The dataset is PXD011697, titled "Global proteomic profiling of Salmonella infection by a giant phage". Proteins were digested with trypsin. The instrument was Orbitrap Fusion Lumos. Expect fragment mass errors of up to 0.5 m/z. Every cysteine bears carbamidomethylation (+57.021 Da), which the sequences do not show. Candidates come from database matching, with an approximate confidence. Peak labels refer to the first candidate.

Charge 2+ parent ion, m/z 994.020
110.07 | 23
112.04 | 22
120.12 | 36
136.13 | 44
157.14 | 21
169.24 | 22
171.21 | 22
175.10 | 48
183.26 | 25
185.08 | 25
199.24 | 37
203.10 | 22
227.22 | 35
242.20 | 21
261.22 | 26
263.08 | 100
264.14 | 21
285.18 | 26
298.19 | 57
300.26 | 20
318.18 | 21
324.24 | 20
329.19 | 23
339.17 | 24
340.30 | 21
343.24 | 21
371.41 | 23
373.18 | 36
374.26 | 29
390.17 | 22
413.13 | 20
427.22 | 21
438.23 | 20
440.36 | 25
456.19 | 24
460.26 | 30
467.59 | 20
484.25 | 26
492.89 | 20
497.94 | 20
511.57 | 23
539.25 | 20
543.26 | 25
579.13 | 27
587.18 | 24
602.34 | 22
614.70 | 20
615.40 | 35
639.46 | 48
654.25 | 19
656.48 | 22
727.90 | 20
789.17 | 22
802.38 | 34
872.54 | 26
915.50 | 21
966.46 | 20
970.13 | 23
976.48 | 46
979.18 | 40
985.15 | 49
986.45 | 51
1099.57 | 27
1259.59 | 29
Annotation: H immonium at 110.07 | Y immonium at 136.13 | y1-H2O at 157.14 | y1 or a2 at 175.10 | b2-H2O at 185.08 | b2 at 203.10 | b3-H2O at 298.19 | y3 at 373.18 | y4-H2O at 484.25 | b6 at 615.40 | y5 at 639.46 | y6 at 802.38 | y7 at 915.50 | prec-H2O^2+ at 985.15 | y8 at 986.45 | y9 at 1099.57 | y10 at 1259.59
Match: TTLLDAICLALYHETPR
Match confidence: high, 99%
Mods: only the fixed ones
Molecular formula: C88H143N23O27S
Calculated monoisotopic mass: 1986.0244 Da
Matched intensity: 33%
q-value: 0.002
Measured neutral mass: 1986.025 Da
Residues whose order the peaks leave open: L3-A6, H13-E14, T15-R17